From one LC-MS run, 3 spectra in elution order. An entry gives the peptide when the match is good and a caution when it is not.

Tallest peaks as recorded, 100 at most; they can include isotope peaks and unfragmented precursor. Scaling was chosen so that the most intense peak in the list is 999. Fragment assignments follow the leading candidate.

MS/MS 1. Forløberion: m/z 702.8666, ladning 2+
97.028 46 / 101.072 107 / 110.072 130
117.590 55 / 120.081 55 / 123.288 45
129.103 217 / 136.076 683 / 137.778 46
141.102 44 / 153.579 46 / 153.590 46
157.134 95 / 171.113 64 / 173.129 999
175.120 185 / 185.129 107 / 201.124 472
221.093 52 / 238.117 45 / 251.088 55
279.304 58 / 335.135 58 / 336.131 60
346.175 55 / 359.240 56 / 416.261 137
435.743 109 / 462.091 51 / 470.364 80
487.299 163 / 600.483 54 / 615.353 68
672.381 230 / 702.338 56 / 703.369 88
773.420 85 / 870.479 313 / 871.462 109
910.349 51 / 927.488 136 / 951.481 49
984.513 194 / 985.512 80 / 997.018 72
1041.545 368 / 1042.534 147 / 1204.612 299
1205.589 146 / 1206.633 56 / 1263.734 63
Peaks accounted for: -
Assignment: unidentified

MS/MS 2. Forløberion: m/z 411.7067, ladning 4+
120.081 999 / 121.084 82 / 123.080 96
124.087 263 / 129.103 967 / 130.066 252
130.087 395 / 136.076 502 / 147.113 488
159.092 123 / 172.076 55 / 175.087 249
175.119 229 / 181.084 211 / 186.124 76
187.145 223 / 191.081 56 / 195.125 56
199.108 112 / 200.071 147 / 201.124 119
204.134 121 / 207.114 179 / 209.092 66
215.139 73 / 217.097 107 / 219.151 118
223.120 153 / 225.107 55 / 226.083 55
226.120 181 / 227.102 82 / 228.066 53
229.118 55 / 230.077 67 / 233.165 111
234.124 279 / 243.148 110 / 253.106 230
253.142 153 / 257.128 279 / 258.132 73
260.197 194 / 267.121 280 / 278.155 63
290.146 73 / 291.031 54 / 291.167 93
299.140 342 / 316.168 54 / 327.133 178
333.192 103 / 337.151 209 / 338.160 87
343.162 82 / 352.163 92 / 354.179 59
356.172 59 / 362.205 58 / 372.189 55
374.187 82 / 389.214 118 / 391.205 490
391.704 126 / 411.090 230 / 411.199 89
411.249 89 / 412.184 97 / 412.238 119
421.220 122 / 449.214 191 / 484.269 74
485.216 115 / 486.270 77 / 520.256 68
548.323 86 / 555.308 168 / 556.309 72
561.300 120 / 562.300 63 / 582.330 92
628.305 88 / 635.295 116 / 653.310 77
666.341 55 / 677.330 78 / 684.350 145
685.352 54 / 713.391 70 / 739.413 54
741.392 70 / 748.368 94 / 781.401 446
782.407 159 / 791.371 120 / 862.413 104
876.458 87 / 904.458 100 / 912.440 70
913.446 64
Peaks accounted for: -
Assignment: unknown

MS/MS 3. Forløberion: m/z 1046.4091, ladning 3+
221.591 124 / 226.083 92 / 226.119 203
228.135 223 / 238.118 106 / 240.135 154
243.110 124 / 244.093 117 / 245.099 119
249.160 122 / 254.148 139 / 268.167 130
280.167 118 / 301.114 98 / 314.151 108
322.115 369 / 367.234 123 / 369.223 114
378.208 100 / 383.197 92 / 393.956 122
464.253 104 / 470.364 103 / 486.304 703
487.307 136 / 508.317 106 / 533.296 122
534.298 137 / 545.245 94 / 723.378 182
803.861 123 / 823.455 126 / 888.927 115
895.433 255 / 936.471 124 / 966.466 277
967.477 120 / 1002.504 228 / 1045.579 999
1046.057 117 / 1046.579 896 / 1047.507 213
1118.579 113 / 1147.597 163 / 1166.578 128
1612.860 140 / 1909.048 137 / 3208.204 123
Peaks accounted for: -
Assignment: not identified

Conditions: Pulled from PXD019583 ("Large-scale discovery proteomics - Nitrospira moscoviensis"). The biological source of the sample is Nitrospira moscoviensis. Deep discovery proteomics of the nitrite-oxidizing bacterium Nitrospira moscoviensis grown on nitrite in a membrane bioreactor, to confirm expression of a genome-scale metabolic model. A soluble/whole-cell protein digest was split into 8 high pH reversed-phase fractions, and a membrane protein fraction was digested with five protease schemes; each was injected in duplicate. Sample conditions: strain: M-1; genome: NZ_CP011801.1; material: cells; medium: NOB mineral salts medium with nitrite; setting: membrane bioreactor, steady state; extract: membrane protein fraction (DDM solubilised). Proteins were proteolysed with trypsin. The data come from Q Exactive.